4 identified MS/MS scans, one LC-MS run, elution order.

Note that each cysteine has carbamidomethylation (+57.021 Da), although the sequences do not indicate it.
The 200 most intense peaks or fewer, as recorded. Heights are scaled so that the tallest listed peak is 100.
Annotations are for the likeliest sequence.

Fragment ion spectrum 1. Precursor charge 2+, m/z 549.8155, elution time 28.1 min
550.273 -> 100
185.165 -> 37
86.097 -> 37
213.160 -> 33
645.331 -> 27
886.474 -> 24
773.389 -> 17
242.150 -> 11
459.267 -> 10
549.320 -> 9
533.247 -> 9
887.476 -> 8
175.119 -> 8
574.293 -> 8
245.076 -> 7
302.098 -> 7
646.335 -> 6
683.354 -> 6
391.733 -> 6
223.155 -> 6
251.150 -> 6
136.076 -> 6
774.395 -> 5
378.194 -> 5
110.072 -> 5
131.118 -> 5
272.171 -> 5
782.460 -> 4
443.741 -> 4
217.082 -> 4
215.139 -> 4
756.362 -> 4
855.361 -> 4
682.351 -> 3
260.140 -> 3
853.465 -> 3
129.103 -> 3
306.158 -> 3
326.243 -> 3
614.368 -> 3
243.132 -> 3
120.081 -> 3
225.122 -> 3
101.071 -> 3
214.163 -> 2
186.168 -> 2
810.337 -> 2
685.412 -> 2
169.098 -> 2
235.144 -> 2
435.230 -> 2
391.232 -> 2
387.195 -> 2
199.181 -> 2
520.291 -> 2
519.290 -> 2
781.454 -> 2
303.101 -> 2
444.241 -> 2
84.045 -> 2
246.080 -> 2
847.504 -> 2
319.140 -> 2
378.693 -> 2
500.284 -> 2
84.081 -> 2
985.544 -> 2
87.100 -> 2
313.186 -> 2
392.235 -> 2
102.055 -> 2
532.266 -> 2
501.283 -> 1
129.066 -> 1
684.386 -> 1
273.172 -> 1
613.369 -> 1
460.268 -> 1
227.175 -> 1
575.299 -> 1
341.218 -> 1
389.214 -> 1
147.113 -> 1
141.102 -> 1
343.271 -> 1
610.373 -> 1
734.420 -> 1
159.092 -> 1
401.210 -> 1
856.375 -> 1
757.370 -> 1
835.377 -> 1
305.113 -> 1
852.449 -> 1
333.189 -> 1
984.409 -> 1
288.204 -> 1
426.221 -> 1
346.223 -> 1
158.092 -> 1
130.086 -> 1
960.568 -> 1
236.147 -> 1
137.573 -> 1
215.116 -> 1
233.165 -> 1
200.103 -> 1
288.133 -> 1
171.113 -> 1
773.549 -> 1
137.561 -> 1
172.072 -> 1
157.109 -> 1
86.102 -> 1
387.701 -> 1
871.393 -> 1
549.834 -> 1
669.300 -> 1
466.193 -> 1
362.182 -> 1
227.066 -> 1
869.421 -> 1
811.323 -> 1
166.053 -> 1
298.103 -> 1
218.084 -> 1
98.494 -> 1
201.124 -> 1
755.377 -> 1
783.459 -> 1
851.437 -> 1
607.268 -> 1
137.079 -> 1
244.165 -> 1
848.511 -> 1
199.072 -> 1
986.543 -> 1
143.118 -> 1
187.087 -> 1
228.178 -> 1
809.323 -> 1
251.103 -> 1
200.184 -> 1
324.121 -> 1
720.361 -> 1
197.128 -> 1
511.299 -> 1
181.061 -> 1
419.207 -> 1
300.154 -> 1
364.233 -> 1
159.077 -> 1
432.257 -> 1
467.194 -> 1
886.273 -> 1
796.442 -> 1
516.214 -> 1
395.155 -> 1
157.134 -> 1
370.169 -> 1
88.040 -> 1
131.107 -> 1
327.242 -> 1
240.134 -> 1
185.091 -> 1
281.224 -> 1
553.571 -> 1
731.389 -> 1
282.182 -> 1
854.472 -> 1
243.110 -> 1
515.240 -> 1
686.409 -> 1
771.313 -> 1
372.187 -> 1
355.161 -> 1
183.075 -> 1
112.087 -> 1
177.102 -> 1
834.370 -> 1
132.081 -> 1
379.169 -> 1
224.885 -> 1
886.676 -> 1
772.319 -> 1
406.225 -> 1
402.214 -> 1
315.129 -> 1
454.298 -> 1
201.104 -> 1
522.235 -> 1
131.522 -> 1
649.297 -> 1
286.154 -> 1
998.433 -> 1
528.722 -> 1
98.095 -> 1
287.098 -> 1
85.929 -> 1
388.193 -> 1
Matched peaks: y1 +R = 175.119 | y2 +I = 288.204 | y4 +GN = 459.267 | y5 +D = 574.293 | y6 +A = 645.331 | y7 +Q = 773.389 | y7++ = 387.195 | y8 +L = 886.474 | y8++ = 443.741 | y9 +V = 985.544 | b2 +IV = 213.160 | b3 +L = 326.243 | b4 +Q = 454.298 | y1-H2O = 157.109 | y1-NH3 = 158.092 | y7-H2O = 755.377 | y7-NH3 = 756.362 | y7-H2O++ = 378.194 | y8-NH3++ = 435.230 | a2 = 185.165 | internal GN = 172.072 | internal QA = 200.103 | internal LQ = 242.150 | internal DGN = 287.098 | internal LQA = 313.186 | internal QAD = 315.129 | internal VLQ = 341.218 | immonium Q-NH3 = 84.045 | immonium L/I = 86.097 | immonium D = 88.040 | immonium Q = 101.071 | immonium R-NH3 = 112.087 | immonium L/I iso1 = 87.100 | a2 iso1 = 186.168 | b2 iso1 = 214.163 | y7-H2O++ iso1 = 378.693 | y8++ iso1 = 444.241 | y4 iso1 = 460.268 | y5 iso1 = 575.299 | y6 iso1 = 646.335 | y7-NH3 iso1 = 757.370 | y7 iso1 = 774.395 | y8 iso1 = 887.476 | y9 iso1 = 986.543
Candidate: IVLQADGNIR (99%)
Calculated mass: 1097.6193 Da
Precursor error: -2.6 ppm
Organism: Psylliodes chrysocephalus
Stretches of unproven order: G7-N8

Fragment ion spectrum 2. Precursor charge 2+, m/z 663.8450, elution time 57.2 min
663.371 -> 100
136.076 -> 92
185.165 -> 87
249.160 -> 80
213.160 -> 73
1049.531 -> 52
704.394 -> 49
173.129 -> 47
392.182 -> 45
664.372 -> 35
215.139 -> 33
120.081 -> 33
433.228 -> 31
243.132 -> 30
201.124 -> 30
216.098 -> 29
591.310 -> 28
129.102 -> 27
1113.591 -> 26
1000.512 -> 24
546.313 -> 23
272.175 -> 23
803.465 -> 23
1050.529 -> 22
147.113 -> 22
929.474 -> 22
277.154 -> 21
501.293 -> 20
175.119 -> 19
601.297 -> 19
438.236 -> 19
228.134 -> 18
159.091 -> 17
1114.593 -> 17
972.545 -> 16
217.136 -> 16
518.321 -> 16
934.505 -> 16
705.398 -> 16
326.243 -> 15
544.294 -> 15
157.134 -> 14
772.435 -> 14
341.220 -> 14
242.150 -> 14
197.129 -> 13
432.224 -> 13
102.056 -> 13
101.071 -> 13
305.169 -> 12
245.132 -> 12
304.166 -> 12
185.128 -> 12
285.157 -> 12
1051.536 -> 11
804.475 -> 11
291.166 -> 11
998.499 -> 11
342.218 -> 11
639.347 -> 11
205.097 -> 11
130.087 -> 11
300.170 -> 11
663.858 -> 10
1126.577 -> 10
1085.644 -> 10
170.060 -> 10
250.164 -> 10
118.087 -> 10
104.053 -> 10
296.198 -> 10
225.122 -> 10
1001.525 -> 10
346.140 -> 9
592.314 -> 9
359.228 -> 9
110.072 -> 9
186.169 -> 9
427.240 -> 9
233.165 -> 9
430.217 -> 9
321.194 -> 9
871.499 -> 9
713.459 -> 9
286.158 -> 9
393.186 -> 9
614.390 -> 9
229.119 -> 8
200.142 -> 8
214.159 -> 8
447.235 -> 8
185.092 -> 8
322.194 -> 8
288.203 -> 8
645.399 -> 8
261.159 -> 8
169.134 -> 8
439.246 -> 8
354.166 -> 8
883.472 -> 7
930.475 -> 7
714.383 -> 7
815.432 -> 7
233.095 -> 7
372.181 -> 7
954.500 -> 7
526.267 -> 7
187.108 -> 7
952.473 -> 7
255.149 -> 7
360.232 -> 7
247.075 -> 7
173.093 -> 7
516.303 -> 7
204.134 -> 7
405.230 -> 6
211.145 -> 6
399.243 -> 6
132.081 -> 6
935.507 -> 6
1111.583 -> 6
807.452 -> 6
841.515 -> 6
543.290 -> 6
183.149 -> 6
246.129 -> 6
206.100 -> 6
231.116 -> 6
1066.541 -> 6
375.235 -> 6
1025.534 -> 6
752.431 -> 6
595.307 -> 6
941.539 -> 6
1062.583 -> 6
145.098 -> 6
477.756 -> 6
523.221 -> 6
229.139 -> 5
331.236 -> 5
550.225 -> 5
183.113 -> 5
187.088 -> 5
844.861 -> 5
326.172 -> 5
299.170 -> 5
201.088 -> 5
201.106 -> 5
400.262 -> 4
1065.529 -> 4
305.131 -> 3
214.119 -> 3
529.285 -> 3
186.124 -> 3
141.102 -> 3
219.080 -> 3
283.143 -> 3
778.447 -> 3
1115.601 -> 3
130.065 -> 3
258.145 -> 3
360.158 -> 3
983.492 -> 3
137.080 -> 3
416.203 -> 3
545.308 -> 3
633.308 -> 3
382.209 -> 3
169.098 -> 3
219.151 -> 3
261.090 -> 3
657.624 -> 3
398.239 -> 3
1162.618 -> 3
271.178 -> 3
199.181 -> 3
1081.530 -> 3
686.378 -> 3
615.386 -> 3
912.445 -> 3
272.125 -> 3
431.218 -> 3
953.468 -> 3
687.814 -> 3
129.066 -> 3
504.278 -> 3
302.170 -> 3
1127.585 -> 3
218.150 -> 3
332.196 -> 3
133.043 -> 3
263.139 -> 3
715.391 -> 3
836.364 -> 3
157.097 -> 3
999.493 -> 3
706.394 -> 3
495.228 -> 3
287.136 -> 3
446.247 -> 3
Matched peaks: y1 +R = 175.119 | y2 +L = 288.203 | y3 +S = 375.235 | y4 +E = 504.278 | y5 +S = 591.310 | y6 +I = 704.394 | y7 +V = 803.465 | y8 +M = 934.505 | y9 +D = 1049.531 | y10 +L = 1162.618 | b2 +YL = 277.154 | b3 +D = 392.182 | b4 +M = 523.221 | y2-NH3 = 271.178 | y6-H2O = 686.378 | a2 = 249.160 | a4 = 495.228 | internal LDM = 360.158 | immonium E = 102.056 | immonium M = 104.053 | immonium Y = 136.076 | immonium Y iso1 = 137.080 | a2 iso1 = 250.164 | b3 iso1 = 393.186 | y5 iso1 = 592.314 | y6 iso1 = 705.398 | y7 iso1 = 804.475 | y8 iso1 = 935.507 | y9 iso1 = 1050.529 | y9 iso2 = 1051.536
Candidate: YLDMVISESLR as its M+1 isotope (90%)
Calculated mass: 1324.6697 Da
Stretches of unproven order: none

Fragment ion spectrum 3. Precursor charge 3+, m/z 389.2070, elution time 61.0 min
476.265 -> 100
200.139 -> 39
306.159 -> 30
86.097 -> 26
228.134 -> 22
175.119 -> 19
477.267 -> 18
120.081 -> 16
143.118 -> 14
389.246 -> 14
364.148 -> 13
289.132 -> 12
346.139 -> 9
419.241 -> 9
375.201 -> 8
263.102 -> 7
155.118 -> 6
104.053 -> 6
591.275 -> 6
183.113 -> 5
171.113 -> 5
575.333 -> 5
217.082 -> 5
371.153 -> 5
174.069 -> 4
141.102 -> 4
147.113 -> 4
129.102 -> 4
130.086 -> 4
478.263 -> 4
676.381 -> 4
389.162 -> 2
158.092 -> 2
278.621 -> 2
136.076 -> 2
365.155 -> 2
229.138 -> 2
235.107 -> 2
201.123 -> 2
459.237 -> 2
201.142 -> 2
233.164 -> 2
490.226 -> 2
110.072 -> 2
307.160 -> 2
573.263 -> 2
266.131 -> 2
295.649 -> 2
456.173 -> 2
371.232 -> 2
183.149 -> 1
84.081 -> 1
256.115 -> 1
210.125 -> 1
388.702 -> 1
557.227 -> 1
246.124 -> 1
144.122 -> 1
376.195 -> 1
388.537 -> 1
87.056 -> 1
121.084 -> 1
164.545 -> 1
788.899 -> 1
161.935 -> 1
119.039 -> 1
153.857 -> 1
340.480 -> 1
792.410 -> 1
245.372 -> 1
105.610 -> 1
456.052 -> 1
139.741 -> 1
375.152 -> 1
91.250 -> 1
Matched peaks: y1 +R = 175.119 | y2 +M = 306.159 | y3 +I = 419.241 | y3++ = 210.125 | y4 +G = 476.265 | y5 +V = 575.333 | y6 +T = 676.381 | b2 +NI = 228.134 | b3 +F = 375.201 | b4 +D = 490.226 | b5 +T = 591.275 | y1-NH3 = 158.092 | y2-NH3 = 289.132 | y4-NH3 = 459.237 | b5-H2O = 573.263 | a1 = 87.056 | a2 = 200.139 | internal GI-CO = 143.118 | internal GI = 171.113 | internal TV-H2O = 183.113 | internal TV = 201.123 | internal DT = 217.082 | internal FD-CO = 235.107 | internal FD = 263.102 | internal FDT-H2O = 346.139 | internal FDT = 364.148 | immonium L/I = 86.097 | immonium M = 104.053 | immonium F = 120.081 | immonium F iso1 = 121.084 | internal GI-CO iso1 = 144.122 | a2 iso1 = 201.142 | b2 iso1 = 229.138 | y2 iso1 = 307.160 | internal FDT iso1 = 365.155 | y4 iso1 = 477.267
Candidate: NIFDTVGIMR (99%)
Calculated mass: 1164.5961 Da
Precursor error: +2.6 ppm
Organism: Psylliodes chrysocephalus
Stretches of unproven order: N1-I2

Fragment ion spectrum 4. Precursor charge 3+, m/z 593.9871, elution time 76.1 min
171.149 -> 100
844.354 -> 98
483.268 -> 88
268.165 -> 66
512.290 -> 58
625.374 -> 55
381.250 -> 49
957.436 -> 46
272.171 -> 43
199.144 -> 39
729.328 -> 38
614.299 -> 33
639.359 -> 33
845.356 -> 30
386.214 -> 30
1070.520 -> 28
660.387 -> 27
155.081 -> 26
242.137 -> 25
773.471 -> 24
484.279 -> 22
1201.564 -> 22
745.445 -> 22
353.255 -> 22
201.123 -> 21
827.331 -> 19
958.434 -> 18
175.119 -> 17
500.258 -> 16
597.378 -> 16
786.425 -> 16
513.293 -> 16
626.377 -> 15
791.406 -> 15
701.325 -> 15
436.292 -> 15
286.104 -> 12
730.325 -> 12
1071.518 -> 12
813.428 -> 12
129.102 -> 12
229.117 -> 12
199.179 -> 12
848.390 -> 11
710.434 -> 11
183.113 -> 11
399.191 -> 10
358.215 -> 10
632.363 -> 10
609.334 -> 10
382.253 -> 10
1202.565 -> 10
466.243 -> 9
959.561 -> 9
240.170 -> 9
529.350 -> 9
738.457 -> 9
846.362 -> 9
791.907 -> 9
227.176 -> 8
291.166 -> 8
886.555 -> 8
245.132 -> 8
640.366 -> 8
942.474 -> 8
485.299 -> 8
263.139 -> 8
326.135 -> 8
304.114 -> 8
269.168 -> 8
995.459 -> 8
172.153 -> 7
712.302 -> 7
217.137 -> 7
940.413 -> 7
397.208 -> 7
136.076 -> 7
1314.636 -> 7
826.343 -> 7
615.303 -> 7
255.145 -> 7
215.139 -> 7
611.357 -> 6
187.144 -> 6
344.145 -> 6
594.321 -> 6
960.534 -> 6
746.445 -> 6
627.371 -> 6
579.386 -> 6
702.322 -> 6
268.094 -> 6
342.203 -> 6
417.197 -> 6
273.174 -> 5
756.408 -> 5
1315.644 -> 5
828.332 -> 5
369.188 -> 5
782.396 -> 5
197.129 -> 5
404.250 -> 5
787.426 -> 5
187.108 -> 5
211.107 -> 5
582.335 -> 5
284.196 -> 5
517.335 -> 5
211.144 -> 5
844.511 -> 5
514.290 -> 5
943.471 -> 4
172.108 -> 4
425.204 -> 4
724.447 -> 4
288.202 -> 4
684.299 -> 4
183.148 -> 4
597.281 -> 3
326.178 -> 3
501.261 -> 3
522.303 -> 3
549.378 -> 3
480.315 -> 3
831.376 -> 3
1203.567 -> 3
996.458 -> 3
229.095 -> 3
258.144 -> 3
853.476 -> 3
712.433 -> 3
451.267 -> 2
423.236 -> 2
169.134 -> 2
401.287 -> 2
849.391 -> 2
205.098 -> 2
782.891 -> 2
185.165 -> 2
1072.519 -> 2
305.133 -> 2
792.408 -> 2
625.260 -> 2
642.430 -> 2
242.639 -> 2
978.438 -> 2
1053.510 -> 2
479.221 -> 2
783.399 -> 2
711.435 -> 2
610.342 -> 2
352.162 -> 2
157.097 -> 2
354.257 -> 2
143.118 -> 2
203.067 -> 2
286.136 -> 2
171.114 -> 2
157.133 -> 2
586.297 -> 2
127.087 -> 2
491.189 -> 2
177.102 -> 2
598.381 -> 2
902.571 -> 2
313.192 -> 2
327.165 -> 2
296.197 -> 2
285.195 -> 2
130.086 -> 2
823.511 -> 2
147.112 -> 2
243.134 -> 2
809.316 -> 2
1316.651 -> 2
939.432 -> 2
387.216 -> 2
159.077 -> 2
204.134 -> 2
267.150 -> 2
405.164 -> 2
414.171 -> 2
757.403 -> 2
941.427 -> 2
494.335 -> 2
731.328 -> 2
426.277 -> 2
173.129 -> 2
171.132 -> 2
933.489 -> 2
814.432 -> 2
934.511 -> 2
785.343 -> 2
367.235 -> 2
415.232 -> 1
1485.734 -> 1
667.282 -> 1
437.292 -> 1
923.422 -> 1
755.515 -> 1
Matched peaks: y1 +R = 175.119 | y2 +P = 272.171 | y3 +N = 386.214 | y4 +N = 500.258 | y5 +N = 614.299 | y6 +D = 729.328 | y7 +D = 844.354 | y8 +L = 957.436 | y8++ = 479.221 | y9 +L = 1070.520 | y10 +M = 1201.564 | y11 +L = 1314.636 | y14++ +PGL = 791.406 | b2 +VV = 199.144 | b3 +P = 296.197 | b6 +GLL = 579.386 | b8 +ML = 823.511 | y2-NH3 = 255.145 | y3-NH3 = 369.188 | y6-NH3 = 712.302 | y7-H2O = 826.343 | y7-NH3 = 827.331 | y7-NH3++ = 414.171 | y8-H2O = 939.432 | y8-NH3 = 940.413 | y14-H2O++ = 782.396 | a2 = 171.149 | internal PGL = 268.165 | internal GLL = 284.196 | internal LLD = 342.203 | internal LDD = 344.145 | internal LLM = 358.215 | internal VPGL = 367.235 | internal PGLL = 381.250 | internal PGLLM = 512.290 | internal PGLLML = 625.374 | a2 iso1 = 172.153 | internal PGL iso1 = 269.168 | y2 iso1 = 273.174 | internal PGLL iso1 = 382.253 | y3 iso1 = 387.216 | y4 iso1 = 501.261 | internal PGLLM iso1 = 513.293 | y5 iso1 = 615.303 | internal PGLLML iso1 = 626.377 | y6 iso1 = 730.325 | y6 iso2 = 731.328 | y14++ iso1 = 791.907 | y14++ iso2 = 792.408 | y7-NH3 iso1 = 828.332 | y7 iso1 = 845.356 | y7 iso2 = 846.362 | y8 iso1 = 958.434 | y9 iso1 = 1071.518 | y9 iso2 = 1072.519 | y10 iso1 = 1202.565 | y10 iso2 = 1203.567 | y11 iso1 = 1315.644 | y11 iso2 = 1316.651
Candidate: VVPGLLMLLDDNNNPR (99%)
Calculated mass: 1778.9349 Da
Precursor error: +2.6 ppm
Organism: Psylliodes chrysocephalus
Stretches of unproven order: G4-L5

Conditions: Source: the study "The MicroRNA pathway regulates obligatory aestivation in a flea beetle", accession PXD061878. Species sampled: Psylliodes chrysocephalus. Sample conditions: material: whole body, adult females (pool of 4). Digested with trypsin. Recorded with HCD fragmentation (instrument: Q Exactive).